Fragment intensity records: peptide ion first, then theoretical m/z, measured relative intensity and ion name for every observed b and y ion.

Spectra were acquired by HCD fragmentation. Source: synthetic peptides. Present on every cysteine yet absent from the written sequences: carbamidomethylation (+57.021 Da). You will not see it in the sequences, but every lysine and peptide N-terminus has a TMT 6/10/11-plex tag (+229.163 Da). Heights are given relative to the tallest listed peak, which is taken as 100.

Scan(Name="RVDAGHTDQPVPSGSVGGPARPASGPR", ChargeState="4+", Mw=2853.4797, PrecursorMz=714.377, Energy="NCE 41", data=[(175.119, 10, "y(1)"), (300.687, 11, "b(3)²⁺"), (329.193, 3, "y(3)"), (364.716, 6, "b(5)²⁺"), (386.271, 2, "b(1)"), (416.225, 3, "y(4)"), (433.246, 18, "b(6)²⁺"), (483.267, 4, "y(10)²⁺"), (483.770, 7, "b(7)²⁺"), (511.778, 5, "y(11)²⁺"), (541.283, 76, "b(8)²⁺"), (584.315, 20, "y(6)"), (600.367, 13, "b(3)"), (605.312, 35, "b(9)²⁺"), (633.339, 7, "y(14)²⁺"), (653.839, 11, "b(10)²⁺"), (676.855, 19, "y(15)²⁺"), (703.373, 4, "b(11)²⁺"), (725.381, 100, "y(16)²⁺"), (728.425, 9, "b(5)"), (774.916, 11, "y(17)²⁺"), (823.442, 28, "y(18)²⁺"), (823.926, 16, "b(14)²⁺"), (865.484, 5, "b(6)"), (887.471, 4, "y(19)²⁺"), (1081.559, 10, "b(8)")])

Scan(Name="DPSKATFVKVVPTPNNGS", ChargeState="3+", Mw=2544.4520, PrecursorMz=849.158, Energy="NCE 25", data=[(277.114, 3, "y(3)"), (345.197, 24, "b(1)"), (443.774, 2, "b(4)²⁺"), (479.292, 3, "b(5)²⁺"), (488.210, 64, "y(5)"), (529.816, 5, "b(6)²⁺"), (589.258, 3, "y(6)"), (603.350, 4, "b(7)²⁺"), (652.884, 6, "b(8)²⁺"), (686.310, 69, "y(7)"), (785.379, 11, "y(8)"), (831.513, 15, "b(9)²⁺"), (881.048, 30, "b(10)²⁺"), (884.447, 2, "y(9)"), (930.582, 100, "b(11)²⁺"), (1029.632, 27, "b(13)²⁺"), (1101.138, 7, "y(17)²⁺"), (1135.180, 3, "b(15)²⁺")])

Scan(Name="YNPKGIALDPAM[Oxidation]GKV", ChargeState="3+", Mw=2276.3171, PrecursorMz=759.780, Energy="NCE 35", data=[(393.234, 7, "b(1)"), (424.249, 4, "y(6)²⁺"), (475.344, 2, "y(2)"), (481.297, 5, "b(4)²⁺"), (507.276, 9, "b(2)"), (509.808, 8, "b(5)²⁺"), (532.366, 8, "y(3)"), (566.350, 17, "b(6)²⁺"), (601.869, 19, "b(7)²⁺"), (658.411, 11, "b(8)²⁺"), (679.401, 3, "y(4)"), (715.924, 100, "b(9)²⁺"), (750.438, 3, "y(5)"), (764.450, 2, "b(10)²⁺"), (799.969, 3, "b(11)²⁺"), (847.491, 13, "y(6)"), (886.031, 1, "y(13)²⁺"), (943.053, 1, "y(14)²⁺"), (962.518, 1, "y(7)"), (1202.730, 1, "b(7)"), (1430.841, 4, "b(9)")])

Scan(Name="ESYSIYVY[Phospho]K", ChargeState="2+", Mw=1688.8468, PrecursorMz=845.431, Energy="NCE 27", data=[(359.213, 67, "b(1)"), (376.276, 46, "y(1)"), (446.245, 38, "b(2)"), (609.308, 39, "b(3)"), (619.305, 53, "y(2)"), (696.340, 49, "b(4)"), (718.374, 33, "y(3)"), (809.424, 86, "b(5)"), (881.437, 100, "y(4)"), (972.488, 32, "b(6)"), (994.521, 15, "y(5)"), (1071.556, 25, "b(7)"), (1081.553, 26, "y(6)"), (1244.617, 7, "y(7)"), (1314.586, 5, "b(8)"), (1331.649, 18, "y(8)")])

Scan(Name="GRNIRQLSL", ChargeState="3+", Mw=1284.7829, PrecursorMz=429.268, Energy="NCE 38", data=[(132.102, 64, "y(1)"), (219.134, 48, "y(2)"), (222.150, 48, "b(2)²⁺"), (279.172, 24, "b(3)²⁺"), (287.192, 9, "b(1)"), (335.714, 21, "b(4)²⁺"), (413.764, 100, "b(5)²⁺"), (443.293, 6, "b(2)"), (557.336, 12, "b(3)"), (616.378, 18, "y(5)"), (670.420, 9, "b(4)"), (729.462, 9, "y(6)"), (843.505, 15, "y(7)")])

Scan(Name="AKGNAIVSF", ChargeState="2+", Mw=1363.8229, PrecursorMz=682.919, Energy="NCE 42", data=[(166.086, 8, "y(1)"), (253.118, 9, "y(2)"), (301.207, 3, "b(1)"), (415.268, 57, "b(4)²⁺"), (450.787, 100, "b(5)²⁺"), (507.329, 46, "b(6)²⁺"), (556.863, 9, "b(7)²⁺"), (600.379, 4, "b(8)²⁺"), (658.465, 1, "b(2)"), (829.530, 9, "b(4)"), (900.567, 9, "b(5)"), (1013.651, 3, "b(6)")])